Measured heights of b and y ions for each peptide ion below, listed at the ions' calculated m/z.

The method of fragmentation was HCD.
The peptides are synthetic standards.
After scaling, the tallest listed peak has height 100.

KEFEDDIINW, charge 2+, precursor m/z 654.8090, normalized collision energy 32
877.39   100 = b7+
319.14   76 = y2+
205.10   67 = y1+
764.31   63 = b6+
990.48   43 = b8+
649.28   21 = b5+
1104.52   18 = b9+
534.26   10 = b4+
405.21   9 = b3+
258.14   7 = b2+
432.22   4 = y3+
382.66   1 = b6++

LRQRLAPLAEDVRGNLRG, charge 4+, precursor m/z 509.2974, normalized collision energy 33
386.23   100 = y7++
632.36   68 = b11++
648.85   7 = y12++
516.29   4 = y5+
574.85   3 = b10++
543.79   2 = y10++
510.33   2 = b9++
600.33   2 = y11++
277.68   2 = b4++
443.75   2 = y8++
563.99   1 = b15+++
474.81   1 = b8++
589.00   1 = y16+++
432.91   1 = y12+++
369.74   1 = b6++
336.70   1 = y6++
601.68   1 = b16+++
684.37   1 = y13++
740.92   1 = y14++
506.97   1 = b13+++
508.27   1 = y9++
270.19   1 = b2+
334.22   1 = b5++
681.90   1 = b12++
459.27   1 = y4+
345.22   1 = y3+
418.27   1 = b7++
546.31   1 = y15+++

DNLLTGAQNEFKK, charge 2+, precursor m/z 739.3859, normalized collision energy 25
343.16   100 = b3+
1022.53   81 = y9+
230.08   60 = b2+
921.48   55 = y8+
1135.61   33 = y10+
456.25   23 = b4+
568.31   23 = y10++
624.85   18 = y11++
147.11   17 = y1+
681.87   16 = y12++
557.29   16 = b5+
793.42   11 = y6+
275.21   11 = y2+
864.46   11 = y7+
665.36   8 = y5+
511.77   7 = y9++
422.28   7 = y3+
551.32   4 = y4+
1203.56   4 = b11+
685.35   3 = b7+
666.33   3 = b12++

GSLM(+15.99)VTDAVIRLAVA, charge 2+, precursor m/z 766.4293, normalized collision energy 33
1028.61   100 = y10+
1127.68   50 = y11+
927.56   49 = y9+
812.54   36 = y8+
405.18   34 = b4+
642.43   30 = y6+
529.35   27 = y5+
580.31   27 = b11++
258.14   23 = b3+
741.50   20 = y7+
189.12   12 = y2+
1274.71   10 = y12+
504.25   9 = b5+
1343.74   8 = b13+
636.85   6 = b12++

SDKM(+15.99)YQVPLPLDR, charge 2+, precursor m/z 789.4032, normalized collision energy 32
710.42   100 = y6+
1100.61   31 = y9+
809.49   30 = y7+
500.28   28 = y4+
937.55   22 = y8+
175.12   15 = y1+
331.16   12 = b3+
868.39   9 = b7+
1247.65   8 = y10+
478.20   7 = b4+
641.26   6 = b5+
769.32   6 = b6+
1078.52   3 = b9+
613.37   3 = y5+
290.15   1 = y2+
745.89   1 = y12++
403.23   1 = y3+
965.44   1 = b8+

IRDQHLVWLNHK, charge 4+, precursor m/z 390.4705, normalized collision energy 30
382.21   100 = b6++
325.67   79 = b5++
650.34   72 = b5+
385.22   61 = b3+
233.13   58 = y5+++
398.21   50 = y3+
431.75   49 = b7++
147.11   36 = y1+
513.28   33 = b4+
511.30   31 = y4+
284.17   31 = y2+
862.49   21 = b7+
697.38   18 = y5+
763.42   14 = b6+
524.79   11 = b8++
349.19   9 = y5++
398.73   7 = y6++
796.45   4 = y6+
270.19   3 = b2+
142.59   2 = y2++

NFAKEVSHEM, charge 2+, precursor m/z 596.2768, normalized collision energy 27
930.43   100 = y8+
521.75   94 = b9++
262.12   63 = b2+
859.40   60 = y7+
457.23   58 = b8++
731.30   49 = y6+
333.16   47 = b3+
539.26   44 = y9++
913.45   35 = b8+
465.72   33 = y8++
503.19   26 = y4+
776.39   23 = b7+
416.16   20 = y3+
602.26   15 = y5+
689.36   14 = b6+
279.10   11 = y2+
590.29   9 = b5+
430.20   9 = y7++
150.06   6 = y1+

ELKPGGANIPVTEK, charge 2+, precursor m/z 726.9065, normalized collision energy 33
1082.58   100 = y11+
573.32   74 = y5+
605.84   30 = y12++
377.20   19 = y3+
541.80   19 = y11++
985.53   10 = y10+
147.11   10 = y1+
276.16   7 = y2+
880.49   6 = b9+
686.41   5 = y6+
928.51   5 = y9+
243.13   4 = b2+
371.23   4 = b3+
800.45   4 = y7+
871.49   3 = y8+
767.40   2 = b8+
476.27   2 = y4+
1210.68   2 = y12+
468.28   2 = b4+
1076.61   2 = b11+
662.39   1 = y13++
525.30   1 = b5+
1177.66   1 = b12+
1306.70   1 = b13+
653.36   1 = b7+

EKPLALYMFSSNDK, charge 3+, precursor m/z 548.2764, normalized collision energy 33
697.32   100 = y6+
550.25   80 = y5+
828.36   44 = y7+
463.21   29 = y4+
652.40   25 = b6+
147.11   24 = y1+
815.47   16 = b7+
258.14   15 = b2+
376.18   15 = y3+
539.32   14 = b5+
991.42   13 = y8+
262.14   9 = y2+
349.16   7 = y6++
946.51   6 = b8+
691.34   2 = b12++
414.68   2 = y7++
496.21   2 = y8++

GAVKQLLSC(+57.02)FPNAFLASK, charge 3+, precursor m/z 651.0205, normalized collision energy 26
847.47   100 = y8+
424.24   44 = y8++
957.52   21 = b9+
710.46   18 = b7+
994.54   17 = y9+
597.37   16 = b6+
355.73   11 = b7++
497.77   11 = y9++
1104.59   11 = b10+
750.41   8 = y7+
797.49   7 = b8+
636.37   6 = y6+
1241.60   6 = y11+
399.25   5 = b8++
305.18   4 = y3+
234.14   4 = y2+
1154.57   4 = y10+
565.33   4 = y5+
418.27   3 = y4+
356.23   3 = b4+
862.46   3 = y15++
912.00   3 = y16++
621.30   3 = y11++
147.11   1 = y1+
577.79   1 = y10++
228.13   1 = b3+
479.26   1 = b9++

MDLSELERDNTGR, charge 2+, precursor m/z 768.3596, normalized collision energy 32
645.33   100 = y11++
447.23   19 = y4+
247.07   15 = b2+
1089.49   14 = b9+
175.12   13 = y1+
480.75   10 = y8++
359.68   8 = y6++
562.26   7 = y5+
588.78   5 = y10++
360.16   2 = b3+
545.27   2 = y9++
1361.60   2 = b12+
333.19   2 = y3+
232.14   1 = y2+
424.20   1 = y7++

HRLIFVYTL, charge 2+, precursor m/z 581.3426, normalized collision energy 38
667.40   100 = b5+
766.47   86 = b6+
233.15   43 = y2+
334.21   29 = b5++
520.34   27 = b4+
929.54   24 = b7+
132.10   23 = y1+
383.74   14 = b6++
294.17   12 = b2+
260.67   8 = b4++
407.25   7 = b3+

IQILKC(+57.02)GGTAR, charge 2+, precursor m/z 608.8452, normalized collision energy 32
242.15   100 = b2+
975.54   71 = y9+
862.46   68 = y8+
749.37   61 = y7+
621.28   60 = y6+
355.23   38 = b3+
488.27   23 = y9++
552.30   22 = y10++
461.25   16 = y5+
375.19   11 = y7++
175.12   8 = y1+
431.73   8 = y8++
468.32   4 = b4+
404.23   3 = y4+
1103.60   3 = y10+
756.44   2 = b6+
246.16   1 = y2+
347.20   1 = y3+